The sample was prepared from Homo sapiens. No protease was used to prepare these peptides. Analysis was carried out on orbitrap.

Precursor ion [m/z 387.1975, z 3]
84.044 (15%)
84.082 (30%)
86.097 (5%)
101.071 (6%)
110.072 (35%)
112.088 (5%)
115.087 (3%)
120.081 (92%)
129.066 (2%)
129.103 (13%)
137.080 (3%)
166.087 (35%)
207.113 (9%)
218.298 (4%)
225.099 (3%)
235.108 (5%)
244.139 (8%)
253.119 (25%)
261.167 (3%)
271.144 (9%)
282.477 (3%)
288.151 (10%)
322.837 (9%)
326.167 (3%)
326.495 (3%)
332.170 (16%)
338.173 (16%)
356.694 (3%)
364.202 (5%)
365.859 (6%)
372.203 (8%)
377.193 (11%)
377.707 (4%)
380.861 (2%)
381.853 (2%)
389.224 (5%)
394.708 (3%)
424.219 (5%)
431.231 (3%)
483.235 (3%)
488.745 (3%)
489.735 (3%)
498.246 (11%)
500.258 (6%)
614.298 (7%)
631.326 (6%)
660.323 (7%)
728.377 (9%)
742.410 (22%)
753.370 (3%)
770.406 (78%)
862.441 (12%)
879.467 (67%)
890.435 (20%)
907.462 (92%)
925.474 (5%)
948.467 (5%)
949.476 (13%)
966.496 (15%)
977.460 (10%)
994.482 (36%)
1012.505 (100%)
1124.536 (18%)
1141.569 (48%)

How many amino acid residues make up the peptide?
It contains 9 residues.

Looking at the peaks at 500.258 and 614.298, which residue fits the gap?
Gap of 114.040 observed, consistent with residue mass 114.043 for asparagine (N).

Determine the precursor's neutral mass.
Computed: 1158.571 Da. Method: (m/z − 1.00728) × 3.

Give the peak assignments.
immonium Q-NH3 (84.044) | immonium Q (101.071) | immonium H (110.072) | immonium R-NH3 (112.088) | immonium F (120.081) | y1 (166.087) | internal HS (225.099) | y2-H2O (235.108) | b2 (244.139) | y2 (253.119) | b3 (372.203) | b6-NH3++ (377.193) | b4-NH3 (483.235) | b8-H2O++ (488.745) | b4 (500.258) | b5 (614.298) | y5 (660.323) | a6 (742.410) | b6-NH3 (753.370) | b6 (770.406) | a7 (879.467) | b7-NH3 (890.435) | b7 (907.462) | a8 (966.496) | b8-NH3 (977.460) | b8 (994.482)

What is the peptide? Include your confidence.
RSQQNRHSF
Confidence: 0.99

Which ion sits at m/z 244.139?
At m/z 244.139: b2, corresponding to the first 2 residues (RS), charge 1+.

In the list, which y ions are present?
y1, y2 and y5.